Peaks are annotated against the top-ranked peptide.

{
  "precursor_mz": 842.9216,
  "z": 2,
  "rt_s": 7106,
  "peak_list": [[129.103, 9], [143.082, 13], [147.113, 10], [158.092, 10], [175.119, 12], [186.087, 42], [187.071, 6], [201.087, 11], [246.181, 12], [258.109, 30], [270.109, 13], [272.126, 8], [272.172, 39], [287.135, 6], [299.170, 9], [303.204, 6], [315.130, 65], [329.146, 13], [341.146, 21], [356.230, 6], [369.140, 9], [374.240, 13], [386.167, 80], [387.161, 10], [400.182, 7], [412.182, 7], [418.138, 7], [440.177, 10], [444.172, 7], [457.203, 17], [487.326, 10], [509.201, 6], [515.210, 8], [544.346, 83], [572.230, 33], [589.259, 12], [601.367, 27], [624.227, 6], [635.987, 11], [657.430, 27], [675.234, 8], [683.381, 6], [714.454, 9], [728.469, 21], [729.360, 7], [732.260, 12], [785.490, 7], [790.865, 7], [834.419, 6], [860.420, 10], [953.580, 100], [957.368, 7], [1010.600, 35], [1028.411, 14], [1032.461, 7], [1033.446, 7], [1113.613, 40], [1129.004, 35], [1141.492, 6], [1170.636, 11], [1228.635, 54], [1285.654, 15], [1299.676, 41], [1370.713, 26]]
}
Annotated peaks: 147.113 = y1, 246.181 = y2, 374.240 = y3, 487.326 = y4, 544.346 = y5, 657.430 = y6, 728.469 = y7, 953.580 = y9, 1113.613 = y10, 1228.635 = y11, 1299.676 = y12, 1370.713 = y13, 186.087 = b2, 315.130 = b3, 386.167 = b4, 457.203 = b5, 572.230 = b6, 732.260 = b7, 957.368 = b9, 1028.411 = b10, 1141.492 = b11, 129.103 = y1-H2O, 356.230 = y3-H2O, 158.092 = a2, 287.135 = a3, 143.082 = internal AA, 187.071 = internal GE, 201.087 = internal EA, 258.109 = internal GEA, 272.126 = internal EAA, 299.170 = internal GLQ, 329.146 = internal GEAA, 418.138 = internal AADC[Carbamidomethyl]
Leading candidate: [Carbamidomethyl]-AGEAADC[Carbamidomethyl]PQAIGLQVK
Confidence: 0.65
Other contenders: none

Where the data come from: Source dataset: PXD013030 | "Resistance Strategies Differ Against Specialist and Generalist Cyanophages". Conditions of this sample: organism: Synechococcus; treatment: cyanophage infection. For digestion, trypsin was used. Setup: Q Exactive, HCD.